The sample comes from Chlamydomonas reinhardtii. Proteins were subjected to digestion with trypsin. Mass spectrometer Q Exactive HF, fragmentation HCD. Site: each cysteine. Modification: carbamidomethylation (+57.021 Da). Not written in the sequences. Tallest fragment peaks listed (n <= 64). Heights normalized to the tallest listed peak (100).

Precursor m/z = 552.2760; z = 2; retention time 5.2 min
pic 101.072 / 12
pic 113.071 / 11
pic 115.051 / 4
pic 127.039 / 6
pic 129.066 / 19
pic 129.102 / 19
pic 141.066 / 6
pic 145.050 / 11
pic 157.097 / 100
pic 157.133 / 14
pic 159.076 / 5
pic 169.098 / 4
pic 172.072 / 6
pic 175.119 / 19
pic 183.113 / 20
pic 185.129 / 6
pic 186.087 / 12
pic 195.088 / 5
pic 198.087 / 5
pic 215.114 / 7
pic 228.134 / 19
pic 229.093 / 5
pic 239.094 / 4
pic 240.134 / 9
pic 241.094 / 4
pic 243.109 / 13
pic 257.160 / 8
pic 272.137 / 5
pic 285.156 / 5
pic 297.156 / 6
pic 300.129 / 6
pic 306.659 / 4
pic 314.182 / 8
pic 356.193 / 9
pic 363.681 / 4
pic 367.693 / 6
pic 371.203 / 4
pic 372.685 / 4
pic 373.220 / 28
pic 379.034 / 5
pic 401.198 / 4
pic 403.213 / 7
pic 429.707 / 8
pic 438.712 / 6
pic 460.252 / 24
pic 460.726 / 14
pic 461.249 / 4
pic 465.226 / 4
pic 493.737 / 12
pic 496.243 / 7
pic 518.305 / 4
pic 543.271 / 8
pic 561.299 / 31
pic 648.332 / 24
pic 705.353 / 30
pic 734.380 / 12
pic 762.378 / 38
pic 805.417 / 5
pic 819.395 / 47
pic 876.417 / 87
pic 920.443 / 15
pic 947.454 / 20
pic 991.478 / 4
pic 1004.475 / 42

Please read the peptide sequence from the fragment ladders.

The precursor m/z of 552.2760 at charge 2+ translates to a neutral mass of 1102.537 Da.

y series | from C-terminus | start H2O + H+ (19.018):
y1 175.119: +156.101 = R
y3 373.220: +198.101 = a gap that could be P + T
y4 460.252: +87.032 = S
y5 561.299: +101.047 = T
y6 648.332: +87.033 = S
y7 705.353: +57.021 = G
y8 762.378: +57.025 = G
y9 819.395: +57.017 = G
y10 876.417: +57.022 = G
y11 947.454: +71.037 = A
y12 1004.475: +57.021 = G
Last y -> MH+ (whole peptide): 99.07 = V

The b series goes from the N-terminus, and its starting value is a proton (1.007):
b? 157.097: +156.090 = a gap that could be R, or G + V
b? 228.134: +71.037 = A
b? 285.156: +57.022 = G

Result: VGAGGGGSTS[gap 198.101]R, incomplete where a mass is shown.

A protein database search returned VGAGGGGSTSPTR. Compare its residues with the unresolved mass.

PT accounts for the 198.101 gap (calc. 198.100).
The peptide's calculated mass is 1102.537 Da.

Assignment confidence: 99%
Peaks accounted for:
* 101.072 = GA-CO internal
* 115.051 = GG internal
* 129.066 = GA internal
* 129.102 = a2
* 157.097 = b2
* 172.072 = GGG internal
* 175.119 = y1
* 186.087 = GAG internal
* 228.134 = b3
* 229.093 = GGGG internal
* 243.109 = GAGG internal
* 257.160 = a4
* 285.156 = b4
* 356.193 = y3-NH3
* 372.685 = y8-H2O++
* 373.220 = y3
* 401.198 = y9-H2O++
* 429.707 = y10-H2O++
* 438.712 = y10++
* 460.252 = y4
* 465.226 = y11-H2O++
* 493.737 = y12-H2O++
* 543.271 = prec-H2O++
* 561.299 = y5
* 648.332 = y6
* 705.353 = y7
* 762.378 = y8
* 819.395 = y9
* 876.417 = y10
* 947.454 = y11
* 1004.475 = y12